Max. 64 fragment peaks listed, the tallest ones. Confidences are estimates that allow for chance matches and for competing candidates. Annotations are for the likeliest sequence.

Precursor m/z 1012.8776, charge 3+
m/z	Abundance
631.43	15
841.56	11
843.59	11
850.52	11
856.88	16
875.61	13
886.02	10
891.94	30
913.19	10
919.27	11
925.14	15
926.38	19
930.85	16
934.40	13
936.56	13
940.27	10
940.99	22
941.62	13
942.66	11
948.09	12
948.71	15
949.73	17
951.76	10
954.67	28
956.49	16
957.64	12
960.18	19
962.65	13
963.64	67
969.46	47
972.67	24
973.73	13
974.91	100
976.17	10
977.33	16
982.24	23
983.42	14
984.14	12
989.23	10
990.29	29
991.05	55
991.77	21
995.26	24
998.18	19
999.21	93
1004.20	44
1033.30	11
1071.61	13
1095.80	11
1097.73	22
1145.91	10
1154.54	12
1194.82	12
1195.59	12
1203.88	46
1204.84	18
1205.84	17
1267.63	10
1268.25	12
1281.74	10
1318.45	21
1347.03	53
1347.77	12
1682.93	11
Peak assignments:
mz,ion
631.43,y6
843.59,y8
972.67,y9
1071.61,y10
991.77,y19++
1318.45,y25++
1347.03,y26++
1281.74,b12
875.61,b17++
919.27,b18++
1033.30,b20++
1097.73,b21++
1154.54,b22++
1203.88,b23++
1267.63,b24++
969.46,b28+++
1194.82,b23-H2O++
973.73,y9 iso1
Candidates:
1) DTKGPEIRTGILQGGPESEVELVKGSQVL (near certain)
Modifications: none
Mass error: -1.0 ppm
Bond coverage: 13 of 28
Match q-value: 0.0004
Source protein: Pyruvate kinase PKLR (PKLR, P30613)
Taxon: Homo sapiens
Precursor neutral mass: 3035.611 Da

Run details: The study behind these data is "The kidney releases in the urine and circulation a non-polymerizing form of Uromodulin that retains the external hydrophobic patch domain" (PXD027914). The sample originates from Homo sapiens. Sample details: method: Orbitrap Fusion Lumos, chymotrypsin digest, CID. The digest was prepared with chymotrypsin. Fragmentation = CID. Expect fragment mass errors of up to 0.5 m/z.